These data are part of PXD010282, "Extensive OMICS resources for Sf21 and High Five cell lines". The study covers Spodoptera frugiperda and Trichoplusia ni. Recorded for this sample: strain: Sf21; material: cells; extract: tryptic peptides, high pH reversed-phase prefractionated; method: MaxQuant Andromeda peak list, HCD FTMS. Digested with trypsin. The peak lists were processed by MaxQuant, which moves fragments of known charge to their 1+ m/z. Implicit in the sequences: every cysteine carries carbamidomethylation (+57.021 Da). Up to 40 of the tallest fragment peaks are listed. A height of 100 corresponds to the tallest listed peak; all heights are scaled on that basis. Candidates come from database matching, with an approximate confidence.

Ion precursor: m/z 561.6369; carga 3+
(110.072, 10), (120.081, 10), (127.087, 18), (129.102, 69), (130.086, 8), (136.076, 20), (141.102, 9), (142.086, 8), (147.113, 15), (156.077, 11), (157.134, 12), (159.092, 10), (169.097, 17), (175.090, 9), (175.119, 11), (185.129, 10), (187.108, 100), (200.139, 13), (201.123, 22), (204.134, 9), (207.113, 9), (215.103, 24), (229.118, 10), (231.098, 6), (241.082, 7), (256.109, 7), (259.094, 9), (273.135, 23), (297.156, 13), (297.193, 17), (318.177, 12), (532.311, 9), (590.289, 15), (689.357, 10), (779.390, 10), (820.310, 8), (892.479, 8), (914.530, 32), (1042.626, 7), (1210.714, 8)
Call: DVEEPAKPATLTINGK (confidence 0.99)
Modifications: none
Molecular formula: C73H123N19O26
Explained intensity: 49%
Backbone bonds with an ion: 8 of 15
Order not fixed by the main ion series: D1-V2, P5-A6, P8-L11, T12-I13
Identified fragments:
129.102 → y1-H2O
130.086 → y1-NH3
147.113 → y1
187.108 → a2
204.134 → y2
215.103 → b2
297.193 → int PAK
318.177 → y3
532.311 → y5
914.530 → y9
1042.626 → y10
1210.714 → y12